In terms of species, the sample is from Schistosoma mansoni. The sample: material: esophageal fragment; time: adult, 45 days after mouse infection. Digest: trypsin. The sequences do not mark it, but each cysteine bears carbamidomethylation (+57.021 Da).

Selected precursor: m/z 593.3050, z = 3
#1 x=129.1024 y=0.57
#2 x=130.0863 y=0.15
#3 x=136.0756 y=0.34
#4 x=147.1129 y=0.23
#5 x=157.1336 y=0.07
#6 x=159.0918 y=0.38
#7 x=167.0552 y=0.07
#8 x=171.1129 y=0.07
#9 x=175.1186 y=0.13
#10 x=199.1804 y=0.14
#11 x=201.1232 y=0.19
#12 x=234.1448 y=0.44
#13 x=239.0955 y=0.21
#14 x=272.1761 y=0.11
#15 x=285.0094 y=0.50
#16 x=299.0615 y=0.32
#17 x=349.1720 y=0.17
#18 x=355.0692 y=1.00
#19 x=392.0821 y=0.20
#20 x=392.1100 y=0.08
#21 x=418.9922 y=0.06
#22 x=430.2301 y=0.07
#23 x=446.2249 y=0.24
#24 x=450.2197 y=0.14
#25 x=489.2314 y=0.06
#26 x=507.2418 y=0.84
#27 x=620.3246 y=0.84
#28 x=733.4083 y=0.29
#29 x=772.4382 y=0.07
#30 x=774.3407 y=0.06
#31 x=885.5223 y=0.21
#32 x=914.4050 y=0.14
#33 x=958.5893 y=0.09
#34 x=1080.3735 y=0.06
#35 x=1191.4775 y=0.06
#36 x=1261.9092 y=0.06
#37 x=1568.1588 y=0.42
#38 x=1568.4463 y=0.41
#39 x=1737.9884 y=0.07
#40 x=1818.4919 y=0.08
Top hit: LGWSTNDASLILGTDSK, 99%
Formula: C77H124N20O28
Calculated mass: 1776.8894 Da
Mass error: +2.1 ppm
Bonds covered: 9 of 16
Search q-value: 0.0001
Residues the ladder does not order: L1-G2, W3-D7, A8-L10
Fragment assignments: 129.1024: y1-18 | 130.0863: y1-17 | 147.1129: y1 | 159.0918: W immonium | 171.1129: b2 | 234.1448: y2 | 349.1720: y3 | 450.2197: y4 | 489.2314: y5-18 | 507.2418: y5 | 620.3246: y6 | 733.4083: y7 | 774.3407: b7 | 914.4050: b9-18